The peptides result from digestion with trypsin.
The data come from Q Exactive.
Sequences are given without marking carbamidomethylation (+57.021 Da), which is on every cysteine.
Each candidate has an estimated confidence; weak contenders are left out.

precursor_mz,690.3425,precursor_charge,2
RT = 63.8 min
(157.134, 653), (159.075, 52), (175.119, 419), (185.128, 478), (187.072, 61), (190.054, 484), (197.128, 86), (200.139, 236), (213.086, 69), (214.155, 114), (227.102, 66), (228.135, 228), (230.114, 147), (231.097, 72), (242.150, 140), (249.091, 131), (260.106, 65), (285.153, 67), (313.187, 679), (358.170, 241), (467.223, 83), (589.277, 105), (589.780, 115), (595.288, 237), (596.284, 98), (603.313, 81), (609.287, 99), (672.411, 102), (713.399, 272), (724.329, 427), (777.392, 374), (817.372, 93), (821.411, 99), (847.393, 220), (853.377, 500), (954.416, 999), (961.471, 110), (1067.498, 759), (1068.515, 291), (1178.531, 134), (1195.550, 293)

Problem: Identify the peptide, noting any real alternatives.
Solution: AIQLTEEQYER, 0.99

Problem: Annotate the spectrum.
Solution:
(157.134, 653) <a(2)>, (159.075, 52) <?>, (175.119, 419) <y(1)>, (185.128, 478) <b(2)>, (187.072, 61) <?>, (190.054, 484) <?>, (197.128, 86) <?>, (200.139, 236) <?>, (213.086, 69) <int(TE-H2O)>, (214.155, 114) <int(IQ-CO)>, (227.102, 66) <?>, (228.135, 228) <?>, (230.114, 147) <?>, (231.097, 72) <int(TE)>, (242.150, 140) <int(IQ)>, (249.091, 131) <?>, (260.106, 65) <?>, (285.153, 67) <?>, (313.187, 679) <b(3)>, (358.170, 241) <?>, (467.223, 83) <y(3)>, (589.277, 105) <y(9)-H2O++>, (589.780, 115) <y(9)-NH3++>, (595.288, 237) <y(4)>, (596.284, 98) <?>, (603.313, 81) <?>, (609.287, 99) <?>, (672.411, 102) <?>, (713.399, 272) <?>, (724.329, 427) <y(5)>, (777.392, 374) <?>, (817.372, 93) <?>, (821.411, 99) <?>, (847.393, 220) <?>, (853.377, 500) <y(6)>, (954.416, 999) <y(7)>, (961.471, 110) <?>, (1067.498, 759) <y(8)>, (1068.515, 291) <?>, (1178.531, 134) <y(9)-NH3>, (1195.550, 293) <y(9)>

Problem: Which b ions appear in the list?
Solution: b2 and b3.

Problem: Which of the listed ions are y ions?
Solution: y1, y3, y4, y5, y6, y7, y8 and y9.

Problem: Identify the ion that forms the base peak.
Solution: The m/z 954.416 peak is y(7), meaning the last 7 residues (TEEQYER), charge 1+.